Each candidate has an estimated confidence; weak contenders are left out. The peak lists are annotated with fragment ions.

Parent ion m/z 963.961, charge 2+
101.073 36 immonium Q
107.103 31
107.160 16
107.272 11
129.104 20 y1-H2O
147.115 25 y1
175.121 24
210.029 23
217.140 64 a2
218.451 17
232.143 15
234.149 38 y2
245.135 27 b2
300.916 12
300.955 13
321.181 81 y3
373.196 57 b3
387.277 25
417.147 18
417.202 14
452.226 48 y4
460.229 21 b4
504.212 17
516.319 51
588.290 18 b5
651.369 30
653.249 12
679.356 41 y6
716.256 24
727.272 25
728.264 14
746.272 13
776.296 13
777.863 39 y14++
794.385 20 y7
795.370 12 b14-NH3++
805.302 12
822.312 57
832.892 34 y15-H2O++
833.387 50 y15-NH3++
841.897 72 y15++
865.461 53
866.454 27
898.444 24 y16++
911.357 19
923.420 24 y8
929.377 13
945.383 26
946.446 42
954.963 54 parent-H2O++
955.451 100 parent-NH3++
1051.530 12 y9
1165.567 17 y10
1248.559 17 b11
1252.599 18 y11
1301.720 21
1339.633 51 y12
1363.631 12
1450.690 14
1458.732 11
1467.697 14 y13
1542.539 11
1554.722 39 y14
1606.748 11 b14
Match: MIQSQSSNKEDNLMSSK
Confidence: almost certain
Modified residues: none
Formula: C76H131N23O31S2
Theoretical neutral mass: 1925.8823 Da
Backbone bonds with an ion: 15 of 16
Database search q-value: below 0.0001
From protein: MFS transporter (KII88_07130, A0AB35G0L7)
Residues: 1-17
Protein's organism: Leuconostoc gelidum
Precursor neutral mass: 1925.907 Da

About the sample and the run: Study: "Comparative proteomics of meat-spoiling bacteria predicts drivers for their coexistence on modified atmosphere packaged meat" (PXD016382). Sample conditions: material: bacterial cells; medium: meat simulation medium; time: exponential growth phase. Protease used: trypsin. MS2 spectra: HCD, acquired on Q Exactive HF-X.